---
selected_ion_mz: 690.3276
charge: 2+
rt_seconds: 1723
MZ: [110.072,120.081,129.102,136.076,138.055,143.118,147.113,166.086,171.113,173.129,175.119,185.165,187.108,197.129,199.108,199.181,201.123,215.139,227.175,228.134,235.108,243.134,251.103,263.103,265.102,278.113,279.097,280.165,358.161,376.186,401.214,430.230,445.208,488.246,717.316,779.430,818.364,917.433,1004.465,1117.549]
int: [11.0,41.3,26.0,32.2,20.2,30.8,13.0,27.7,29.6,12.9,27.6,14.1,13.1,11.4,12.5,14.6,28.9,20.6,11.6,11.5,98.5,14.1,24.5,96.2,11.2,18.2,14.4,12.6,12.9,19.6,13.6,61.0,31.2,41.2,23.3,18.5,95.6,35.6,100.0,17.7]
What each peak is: 1004.465 is y9 | 235.108 is a2 | 263.103 is b2 | 818.364 is y7 | 120.081 is imm F | 488.246 is y4 | 917.433 is y8 | 445.208 is b4-18 | 201.123 is int(LS) | 175.119 is y1 | 717.316 is y6 | 376.186 is b3 | 1117.549 is y10 | 401.214 is y3 | 187.108 is int(SV) | 173.129 is int(LS-28)
Top hit: DFLSVTNDSPER, 0.99
Mods: none; Formula: C58H90N16O23; Theoretical neutral mass: 1378.6365 Da; Precursor mass error: +3.0 ppm; Explained intensity: 59%; Backbone bonds with an ion: 8 of 11; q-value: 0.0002; Termini: one end was not made by the enzyme

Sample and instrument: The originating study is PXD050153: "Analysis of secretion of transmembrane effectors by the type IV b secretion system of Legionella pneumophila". Species sampled: Legionella pneumophila. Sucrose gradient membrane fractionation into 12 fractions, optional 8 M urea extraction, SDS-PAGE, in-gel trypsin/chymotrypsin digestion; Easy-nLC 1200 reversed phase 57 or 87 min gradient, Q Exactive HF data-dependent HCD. Proteolysis was carried out with trypsin. Note that fragmentation was by HCD.